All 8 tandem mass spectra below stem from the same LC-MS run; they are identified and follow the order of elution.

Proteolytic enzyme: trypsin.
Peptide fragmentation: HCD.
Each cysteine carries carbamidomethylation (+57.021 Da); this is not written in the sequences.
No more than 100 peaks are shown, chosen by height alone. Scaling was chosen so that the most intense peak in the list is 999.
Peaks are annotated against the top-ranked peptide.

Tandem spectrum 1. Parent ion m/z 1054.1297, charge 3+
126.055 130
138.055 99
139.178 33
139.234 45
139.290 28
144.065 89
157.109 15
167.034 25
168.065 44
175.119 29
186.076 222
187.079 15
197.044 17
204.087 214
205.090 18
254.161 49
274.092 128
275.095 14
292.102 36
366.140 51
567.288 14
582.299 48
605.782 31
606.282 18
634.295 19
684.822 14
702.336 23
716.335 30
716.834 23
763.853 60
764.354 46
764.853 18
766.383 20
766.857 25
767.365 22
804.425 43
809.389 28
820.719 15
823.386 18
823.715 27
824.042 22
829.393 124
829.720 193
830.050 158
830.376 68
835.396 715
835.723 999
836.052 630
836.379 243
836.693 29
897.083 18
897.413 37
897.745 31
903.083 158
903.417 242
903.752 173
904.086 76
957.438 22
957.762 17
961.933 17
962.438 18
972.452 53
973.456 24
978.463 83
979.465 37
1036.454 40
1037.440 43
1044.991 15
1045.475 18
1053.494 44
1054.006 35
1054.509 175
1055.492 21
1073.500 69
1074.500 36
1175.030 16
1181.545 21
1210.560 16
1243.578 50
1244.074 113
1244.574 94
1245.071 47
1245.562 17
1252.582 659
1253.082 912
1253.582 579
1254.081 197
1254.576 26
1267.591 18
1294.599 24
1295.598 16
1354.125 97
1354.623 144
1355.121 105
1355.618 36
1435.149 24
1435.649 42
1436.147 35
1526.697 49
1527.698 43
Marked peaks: y1 +R 175.119; y4 +YTQ 567.288; y6 +NQ 809.389; y7 +Y 972.452; y8 +T 1073.500; y9 +H 1210.560; y9^2 605.782; y10 +G 1267.591; y10^2 634.295; y11^2 +T 684.822; y13 +GT 1526.697; y13^2 763.853; y17^2 961.933; b2 +RP 254.161; b6 582.299; b8 +PS 766.383; b10 +PD 978.463; b14 1294.599; b15^2 +H 716.335; b16^2 +T 766.857; y1-H2O 157.109; oxonium HexNAc fragment 138.055; oxonium HexNAc fragment 144.065; oxonium HexNAc-2H2O 168.065; oxonium HexNAc-H2O 186.076; oxonium HexNAc 204.087; oxonium NeuAc-H2O 274.092; oxonium NeuAc 292.102; oxonium HexHexNAc 366.140; Y0^3 835.396; Y1^3 903.083; Y0^2 1252.582; Y1^2 1354.125; oxonium HexNAc-H2O 13C 187.079; oxonium HexNAc 13C 205.090; oxonium NeuAc-H2O 13C 275.095; y9^2 13C 606.282; b15^2 13C 716.834; y13^2 13C 764.354; y13^2 13C2 764.853; b16^2 13C 767.365; Y0^3 13C 835.723; Y0^3 13C2 836.052; Y0^3 13C3 836.379; Y1^3 13C 903.417; Y1^3 13C2 903.752; Y1^3 13C3 904.086; y17^2 13C 962.438; y7 13C 973.456; b10 13C 979.465; y8 13C 1074.500; Y0^2 13C 1253.082; Y0^2 13C2 1253.582; Y0^2 13C3 1254.081; b14 13C 1295.598; Y1^2 13C 1354.623; Y1^2 13C2 1355.121; Y1^2 13C3 1355.618; y13 13C 1527.698
Best candidate: RPGAAEPSPDGTTGHTYNQYTQR, carrying O-linked sugar of composition HexNAc1Hex1NeuAc1 (+656.228 Da) at an undetermined site
Confidence: fairly high
Measured neutral mass: 3159.367 Da

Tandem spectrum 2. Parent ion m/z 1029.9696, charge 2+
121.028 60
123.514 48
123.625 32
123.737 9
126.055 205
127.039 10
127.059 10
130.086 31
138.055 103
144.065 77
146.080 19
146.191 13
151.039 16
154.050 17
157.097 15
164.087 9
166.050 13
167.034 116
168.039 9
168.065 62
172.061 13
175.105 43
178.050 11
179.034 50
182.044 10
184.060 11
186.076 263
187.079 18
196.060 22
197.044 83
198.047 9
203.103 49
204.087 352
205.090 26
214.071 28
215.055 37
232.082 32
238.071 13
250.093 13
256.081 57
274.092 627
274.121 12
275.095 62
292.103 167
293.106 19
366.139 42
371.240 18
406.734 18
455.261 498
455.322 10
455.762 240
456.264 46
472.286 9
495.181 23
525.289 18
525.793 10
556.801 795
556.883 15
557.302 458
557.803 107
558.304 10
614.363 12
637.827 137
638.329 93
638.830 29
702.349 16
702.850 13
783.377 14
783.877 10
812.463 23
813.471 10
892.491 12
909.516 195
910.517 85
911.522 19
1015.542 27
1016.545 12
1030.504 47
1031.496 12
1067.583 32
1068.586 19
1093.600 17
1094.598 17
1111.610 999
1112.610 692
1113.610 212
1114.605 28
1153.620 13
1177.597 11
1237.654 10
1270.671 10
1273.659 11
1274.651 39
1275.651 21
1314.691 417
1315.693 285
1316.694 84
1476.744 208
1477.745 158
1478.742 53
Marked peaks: y3 +PVR 371.240; y6 +AAT 614.363; y8 +PT 812.463; y8^2 406.734; y9 +P 909.516; y9^2 455.261; b2 +TT 203.103; y9-NH3 892.491; a2 175.105; oxonium HexNAc fragment 138.055; oxonium HexNAc fragment 144.065; oxonium HexNAc-2H2O 168.065; oxonium HexNAc-H2O 186.076; oxonium HexNAc 204.087; oxonium NeuAc-H2O 274.092; oxonium NeuAc 292.103; oxonium HexHexNAc 366.139; Y0 1111.610; Y1 1314.691; oxonium HexNAc-H2O 13C 187.079; oxonium HexNAc 13C 205.090; oxonium NeuAc-H2O 13C 275.095; oxonium NeuAc 13C 293.106; y9^2 13C 455.762; y9^2 13C2 456.264; y8 13C 813.471; y9 13C 910.517; y9 13C2 911.522; Y0 13C 1112.610; Y0 13C2 1113.610; Y0 13C3 1114.605; Y1 13C 1315.693; Y1 13C2 1316.694
Best candidate: TTPPTAATPVR and O-linked sugar of composition HexNAc1Hex1NeuAc2 (+947.323 Da), position not fixed by the fragments
Confidence: fairly high
Measured neutral mass: 2057.925 Da

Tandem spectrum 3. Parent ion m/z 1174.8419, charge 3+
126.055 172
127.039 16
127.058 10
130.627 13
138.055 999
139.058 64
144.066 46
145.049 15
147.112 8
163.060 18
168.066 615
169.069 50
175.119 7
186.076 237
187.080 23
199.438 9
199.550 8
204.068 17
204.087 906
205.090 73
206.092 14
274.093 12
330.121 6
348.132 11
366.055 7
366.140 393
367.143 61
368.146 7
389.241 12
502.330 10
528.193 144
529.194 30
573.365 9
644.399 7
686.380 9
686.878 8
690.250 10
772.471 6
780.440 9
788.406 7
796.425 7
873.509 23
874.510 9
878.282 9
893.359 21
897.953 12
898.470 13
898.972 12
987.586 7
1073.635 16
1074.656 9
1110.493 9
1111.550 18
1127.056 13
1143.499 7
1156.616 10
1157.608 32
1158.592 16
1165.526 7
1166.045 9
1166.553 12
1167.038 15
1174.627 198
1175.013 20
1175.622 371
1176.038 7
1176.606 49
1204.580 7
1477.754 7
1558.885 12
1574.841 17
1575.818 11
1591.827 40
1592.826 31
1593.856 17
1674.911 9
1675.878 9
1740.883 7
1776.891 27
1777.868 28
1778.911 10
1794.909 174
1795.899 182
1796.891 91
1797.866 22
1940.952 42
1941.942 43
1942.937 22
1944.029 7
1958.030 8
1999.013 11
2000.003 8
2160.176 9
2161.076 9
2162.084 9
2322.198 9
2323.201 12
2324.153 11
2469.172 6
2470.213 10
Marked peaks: y3 +LEK 389.241; y8 873.509; y10 +SL 1073.635; oxonium HexNAc fragment 138.055; oxonium HexNAc fragment 144.066; oxonium HexNAc-2H2O 168.066; oxonium HexNAc-H2O 186.076; oxonium HexNAc 204.087; oxonium HexHexNAc 366.140; oxonium Hex2HexNAc 528.193; Y1^2 897.953; Y0 1591.827; Y1 1794.909; Y1+Fuc 1940.952; oxonium HexNAc fragment 13C 139.058; oxonium HexNAc-2H2O 13C 169.069; oxonium HexNAc-H2O 13C 187.080; oxonium HexNAc 13C 205.090; oxonium HexNAc 13C2 206.092; oxonium HexHexNAc 13C 367.143; oxonium HexHexNAc 13C2 368.146; oxonium Hex2HexNAc 13C 529.194; y8 13C 874.510; Y0 13C 1592.826; Y1 13C 1795.899; Y1 13C2 1796.891; Y1+Fuc 13C 1941.942; Y1+Fuc 13C2 1942.937
Best candidate: ESN(+1930.69)STSLTQAALLEK
Confidence: fairly high
Calculated mass: 3521.5024 Da | Measured neutral mass: 3521.504 Da | Stretches of unproven order: E1-T5, S6-L7, T8-L12, L13-K15

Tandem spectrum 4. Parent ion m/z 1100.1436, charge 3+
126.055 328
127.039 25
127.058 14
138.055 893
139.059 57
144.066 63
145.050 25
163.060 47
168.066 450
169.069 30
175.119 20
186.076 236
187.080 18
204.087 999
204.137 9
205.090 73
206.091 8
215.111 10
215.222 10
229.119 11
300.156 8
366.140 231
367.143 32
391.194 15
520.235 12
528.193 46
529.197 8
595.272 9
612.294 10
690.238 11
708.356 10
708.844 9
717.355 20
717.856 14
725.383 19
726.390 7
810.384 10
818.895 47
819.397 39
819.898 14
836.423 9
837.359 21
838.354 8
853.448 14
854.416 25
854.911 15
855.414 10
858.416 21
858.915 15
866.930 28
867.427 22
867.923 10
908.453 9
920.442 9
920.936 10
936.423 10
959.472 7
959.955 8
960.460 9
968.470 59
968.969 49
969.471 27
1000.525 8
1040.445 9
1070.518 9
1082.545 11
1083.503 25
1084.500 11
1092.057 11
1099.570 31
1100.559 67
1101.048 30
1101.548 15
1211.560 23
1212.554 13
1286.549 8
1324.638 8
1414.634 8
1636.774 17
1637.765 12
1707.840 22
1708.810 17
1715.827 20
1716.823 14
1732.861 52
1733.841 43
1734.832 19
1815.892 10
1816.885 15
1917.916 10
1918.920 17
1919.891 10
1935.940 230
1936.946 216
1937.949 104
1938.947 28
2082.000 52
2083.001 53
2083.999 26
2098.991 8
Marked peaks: y1 +R 175.119; y3 +TD 391.194; y4 +E 520.235; y12^2 717.355; b2 +LD 229.119; b7 725.383; b8 +Q 853.448; b7-NH3 708.356; b10-NH3 1082.545; oxonium HexNAc fragment 138.055; oxonium HexNAc fragment 144.066; oxonium HexNAc-2H2O 168.066; oxonium HexNAc-H2O 186.076; oxonium HexNAc 204.087; oxonium HexHexNAc 366.140; oxonium Hex2HexNAc 528.193; Y0^2 866.930; Y1^2 968.470; Y0 1732.861; Y1 1935.940; Y1+Fuc 2082.000; oxonium HexNAc fragment 13C 139.059; oxonium HexNAc-2H2O 13C 169.069; oxonium HexNAc-H2O 13C 187.080; oxonium HexNAc 13C 205.090; oxonium HexHexNAc 13C 367.143; oxonium Hex2HexNAc 13C 529.197; y12^2 13C 717.856; b7 13C 726.390; Y0^2 13C 867.427; Y0^2 13C2 867.923; Y1^2 13C 968.969; Y1^2 13C2 969.471; Y1 13C 1936.946; Y1 13C2 1937.949; Y1 13C3 1938.947; Y1+Fuc 13C 2083.001; Y1+Fuc 13C2 2083.999
Best candidate: LDAPTNLQFVN(+1565.56)ETDR
Confidence: fairly high
Calculated mass: 3297.4029 Da | Measured neutral mass: 3297.409 Da | Stretches of unproven order: L1-D2, P4-L7, F9-N11, T13-D14

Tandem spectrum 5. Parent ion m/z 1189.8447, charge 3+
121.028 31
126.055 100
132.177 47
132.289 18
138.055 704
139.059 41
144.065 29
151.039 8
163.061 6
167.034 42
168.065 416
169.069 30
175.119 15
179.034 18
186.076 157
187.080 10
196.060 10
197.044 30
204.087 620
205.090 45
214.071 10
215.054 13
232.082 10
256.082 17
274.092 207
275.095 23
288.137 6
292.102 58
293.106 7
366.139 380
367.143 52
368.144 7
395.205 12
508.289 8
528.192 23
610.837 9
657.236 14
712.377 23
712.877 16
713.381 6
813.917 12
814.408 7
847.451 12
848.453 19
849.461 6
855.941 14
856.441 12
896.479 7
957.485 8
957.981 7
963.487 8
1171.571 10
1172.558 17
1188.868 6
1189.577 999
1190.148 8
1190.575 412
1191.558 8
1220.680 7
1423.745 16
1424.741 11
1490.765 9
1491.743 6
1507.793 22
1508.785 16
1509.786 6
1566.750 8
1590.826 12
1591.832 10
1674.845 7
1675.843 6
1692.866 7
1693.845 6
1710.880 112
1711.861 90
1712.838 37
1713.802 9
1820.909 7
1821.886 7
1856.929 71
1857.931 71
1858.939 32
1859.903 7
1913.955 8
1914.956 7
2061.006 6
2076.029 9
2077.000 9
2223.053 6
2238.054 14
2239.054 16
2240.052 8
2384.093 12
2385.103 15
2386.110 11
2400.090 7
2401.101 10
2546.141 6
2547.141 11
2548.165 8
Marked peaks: y1 +R 175.119; y3 +GY 395.205; y4 +I 508.289; y11^2 610.837; oxonium HexNAc fragment 138.055; oxonium HexNAc fragment 144.065; oxonium HexNAc-2H2O 168.065; oxonium HexNAc-H2O 186.076; oxonium HexNAc 204.087; oxonium NeuAc-H2O 274.092; oxonium NeuAc 292.102; oxonium HexHexNAc 366.139; oxonium Hex2HexNAc 528.192; oxonium HexHexNAcNeuAc 657.236; Y1^2 855.941; Y2^2 957.485; Y0 1507.793; Y1 1710.880; Y1+Fuc 1856.929; Y2 1913.955; Y3 2076.029; Y4 2238.054; Y5 2400.090; oxonium HexNAc fragment 13C 139.059; oxonium HexNAc-2H2O 13C 169.069; oxonium HexNAc-H2O 13C 187.080; oxonium HexNAc 13C 205.090; oxonium NeuAc-H2O 13C 275.095; oxonium NeuAc 13C 293.106; oxonium HexHexNAc 13C 367.143; oxonium HexHexNAc 13C2 368.144; Y1^2 13C 856.441; Y2^2 13C 957.981; Y0 13C 1508.785; Y0 13C2 1509.786; Y1+Fuc 13C 1857.931; Y1+Fuc 13C2 1858.939; Y2 13C 1914.956; Y4 13C 2239.054; Y4 13C2 2240.052; Y5 13C 2401.101
Best candidate: WTPLN(+2059.73)SSTIIGYR
Confidence: fairly high
Calculated mass: 3566.5180 Da | Measured neutral mass: 3566.512 Da | Stretches of unproven order: W1-T2, P3-I9, G11-Y12

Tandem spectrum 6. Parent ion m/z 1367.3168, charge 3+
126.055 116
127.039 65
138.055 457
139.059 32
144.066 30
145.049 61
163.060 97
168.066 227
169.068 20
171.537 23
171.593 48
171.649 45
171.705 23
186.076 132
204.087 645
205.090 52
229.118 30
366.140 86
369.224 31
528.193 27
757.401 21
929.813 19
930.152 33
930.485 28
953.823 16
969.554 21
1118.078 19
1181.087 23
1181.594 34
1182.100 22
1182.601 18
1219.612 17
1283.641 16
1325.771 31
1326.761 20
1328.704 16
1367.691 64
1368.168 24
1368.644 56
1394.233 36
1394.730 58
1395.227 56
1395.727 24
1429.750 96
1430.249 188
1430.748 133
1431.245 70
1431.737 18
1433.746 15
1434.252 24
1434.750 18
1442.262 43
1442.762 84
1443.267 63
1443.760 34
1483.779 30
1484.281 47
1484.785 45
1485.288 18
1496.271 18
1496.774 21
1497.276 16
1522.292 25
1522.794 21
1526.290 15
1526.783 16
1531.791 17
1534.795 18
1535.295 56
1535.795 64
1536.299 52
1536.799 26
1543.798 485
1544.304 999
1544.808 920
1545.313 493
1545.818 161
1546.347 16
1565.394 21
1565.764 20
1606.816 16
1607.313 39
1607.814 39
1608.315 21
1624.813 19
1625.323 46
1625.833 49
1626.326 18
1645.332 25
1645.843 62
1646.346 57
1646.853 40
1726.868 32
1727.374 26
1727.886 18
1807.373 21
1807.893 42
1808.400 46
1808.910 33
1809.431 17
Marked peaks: y3 +PPR 369.224; y6 +TWT 757.401; y8 +LV 969.554; y11 +RTV 1325.771; b2 +LD 229.118; oxonium HexNAc fragment 138.055; oxonium HexNAc fragment 144.066; oxonium HexNAc-2H2O 168.066; oxonium HexNAc-H2O 186.076; oxonium HexNAc 204.087; oxonium HexHexNAc 366.140; oxonium Hex2HexNAc 528.193; Y0^2 1442.262; Y1^2 1543.798; Y2^2 1645.332; oxonium HexNAc fragment 13C 139.059; oxonium HexNAc-2H2O 13C 169.068; oxonium HexNAc 13C 205.090; Y0^2 13C 1442.762; Y0^2 13C2 1443.267; Y0^2 13C3 1443.760; Y1^2 13C 1544.304; Y1^2 13C2 1544.808; Y1^2 13C3 1545.313; Y2^2 13C 1645.843; Y2^2 13C2 1646.346; Y2^2 13C3 1646.853
Best candidate: LDAPTNLQFVN(+1216.42)ETDRTVLVTWTPPR
Confidence: fairly high
Calculated mass: 4098.9155 Da | Measured neutral mass: 4098.929 Da | Stretches of unproven order: L1-D2, A3-D14, R15-V17, L18-V19, T20-T22, P23-R25

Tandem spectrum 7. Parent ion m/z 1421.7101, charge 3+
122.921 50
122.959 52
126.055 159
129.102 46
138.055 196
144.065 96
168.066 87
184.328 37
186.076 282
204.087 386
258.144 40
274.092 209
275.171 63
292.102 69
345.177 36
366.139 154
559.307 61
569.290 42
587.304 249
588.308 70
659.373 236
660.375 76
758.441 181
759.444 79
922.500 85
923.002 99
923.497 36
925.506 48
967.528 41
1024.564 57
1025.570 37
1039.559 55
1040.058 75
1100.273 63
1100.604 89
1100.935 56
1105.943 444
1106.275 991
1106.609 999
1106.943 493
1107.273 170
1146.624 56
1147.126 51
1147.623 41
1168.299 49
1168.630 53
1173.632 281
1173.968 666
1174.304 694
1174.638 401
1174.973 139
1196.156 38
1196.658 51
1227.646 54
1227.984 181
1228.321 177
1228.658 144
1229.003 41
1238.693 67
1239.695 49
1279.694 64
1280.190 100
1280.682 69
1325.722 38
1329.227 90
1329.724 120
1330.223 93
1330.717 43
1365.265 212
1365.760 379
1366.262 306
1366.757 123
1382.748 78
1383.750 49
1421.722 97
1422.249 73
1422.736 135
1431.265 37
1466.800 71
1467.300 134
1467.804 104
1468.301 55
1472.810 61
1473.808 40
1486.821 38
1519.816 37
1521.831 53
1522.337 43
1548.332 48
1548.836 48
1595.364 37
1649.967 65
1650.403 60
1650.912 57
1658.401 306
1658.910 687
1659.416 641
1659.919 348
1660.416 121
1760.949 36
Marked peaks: y2 +QK 275.171; y6 659.373; y7 +V 758.441; y12 1325.722; y13 +G 1382.748; y14 +H 1519.816; y17^2 +PNL 922.500; y19^2 +PH 1039.559; y21^2 +TL 1146.624; y22^2 +V 1196.156; y25^2 +PQL 1365.265; b3 +KTD 345.177; b5 +EL 587.304; b8 +PQL 925.506; b9 +V 1024.564; b11 +TL 1238.693; b13 +PH 1472.810; b17^2 967.528; b23^2 1279.694; b24^2 +V 1329.227; y1-H2O 129.102; y2-NH3 258.144; b5-H2O 569.290; a5 559.307; oxonium HexNAc fragment 138.055; oxonium HexNAc fragment 144.065; oxonium HexNAc-2H2O 168.066; oxonium HexNAc-H2O 186.076; oxonium HexNAc 204.087; oxonium NeuAc-H2O 274.092; oxonium NeuAc 292.102; oxonium HexHexNAc 366.139; Y0^3 1105.943; Y1^3 1173.632; Y0^2 1658.401; parent^3 1421.722; b5 13C 588.308; y6 13C 660.375; y7 13C 759.444; y17^2 13C 923.002; y17^2 13C2 923.497; b9 13C 1025.570; y19^2 13C 1040.058; Y0^3 13C 1106.275; Y0^3 13C2 1106.609; Y0^3 13C3 1106.943; y21^2 13C 1147.126; y21^2 13C2 1147.623; Y1^3 13C 1173.968; Y1^3 13C2 1174.304; Y1^3 13C3 1174.638; y22^2 13C 1196.658; b11 13C 1239.695; b23^2 13C 1280.190; b23^2 13C2 1280.682; b24^2 13C 1329.724; b24^2 13C2 1330.223; b24^2 13C3 1330.717; y25^2 13C 1365.760; y25^2 13C2 1366.262; y25^2 13C3 1366.757; y13 13C 1383.750; b13 13C 1473.808; Y0^2 13C 1658.910; Y0^2 13C2 1659.416; Y0^2 13C3 1659.919
Best candidate: KTDELPQLVTLPHPNLHGPEILDVPSTVQK and O-linked sugar of composition HexNAc1Hex1NeuAc2 (+947.323 Da), position not fixed by the fragments
Confidence: fairly high
Measured neutral mass: 4262.108 Da

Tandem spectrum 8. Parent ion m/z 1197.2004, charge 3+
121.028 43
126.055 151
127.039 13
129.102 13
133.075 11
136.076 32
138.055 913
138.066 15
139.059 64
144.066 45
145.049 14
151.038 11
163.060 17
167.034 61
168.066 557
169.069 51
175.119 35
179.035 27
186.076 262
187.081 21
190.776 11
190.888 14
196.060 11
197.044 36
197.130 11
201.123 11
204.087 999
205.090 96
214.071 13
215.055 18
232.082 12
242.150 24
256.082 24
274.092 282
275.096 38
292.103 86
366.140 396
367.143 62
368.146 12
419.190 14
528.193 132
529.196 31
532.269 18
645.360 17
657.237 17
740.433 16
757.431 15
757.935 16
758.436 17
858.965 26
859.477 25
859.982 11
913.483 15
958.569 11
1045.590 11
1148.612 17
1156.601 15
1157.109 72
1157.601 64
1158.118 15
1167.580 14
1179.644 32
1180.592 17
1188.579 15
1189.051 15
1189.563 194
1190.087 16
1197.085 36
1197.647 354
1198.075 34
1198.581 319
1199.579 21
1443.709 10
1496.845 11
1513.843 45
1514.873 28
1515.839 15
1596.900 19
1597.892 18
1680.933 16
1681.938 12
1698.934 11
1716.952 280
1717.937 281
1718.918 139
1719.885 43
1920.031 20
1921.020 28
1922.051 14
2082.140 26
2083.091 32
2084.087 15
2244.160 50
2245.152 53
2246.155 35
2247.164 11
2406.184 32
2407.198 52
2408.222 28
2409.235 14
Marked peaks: y1 +R 175.119; y3 +ED 419.190; y4 +L 532.269; y5 +L 645.360; y6 +L 758.436; y8 +SL 958.569; y9 +S 1045.590; b3 +LGA 242.150; y6-H2O 740.433; oxonium HexNAc fragment 138.055; oxonium HexNAc fragment 144.066; oxonium HexNAc-2H2O 168.066; oxonium HexNAc-H2O 186.076; oxonium HexNAc 204.087; oxonium NeuAc-H2O 274.092; oxonium NeuAc 292.103; oxonium HexHexNAc 366.140; oxonium Hex2HexNAc 528.193; oxonium HexHexNAcNeuAc 657.237; Y0^2 757.431; Y1^2 858.965; Y0 1513.843; Y1 1716.952; Y2 1920.031; Y4 2244.160; Y5 2406.184; int. SL 201.123; oxonium HexNAc fragment 13C 139.059; oxonium HexNAc-2H2O 13C 169.069; oxonium HexNAc-H2O 13C 187.081; oxonium HexNAc 13C 205.090; oxonium NeuAc-H2O 13C 275.096; oxonium HexHexNAc 13C 367.143; oxonium HexHexNAc 13C2 368.146; oxonium Hex2HexNAc 13C 529.196; Y0^2 13C 757.935; Y2 13C 1921.020; Y4 13C 2245.152; Y4 13C2 2246.155; Y4 13C3 2247.164; Y5 13C 2407.198
Best candidate: LGALN(+2075.73)SSLLLLEDR
Confidence: fairly high
Calculated mass: 3588.5810 Da | Measured neutral mass: 3588.579 Da | Stretches of unproven order: L1-A3, L4-N5, S7-L8, E12-D13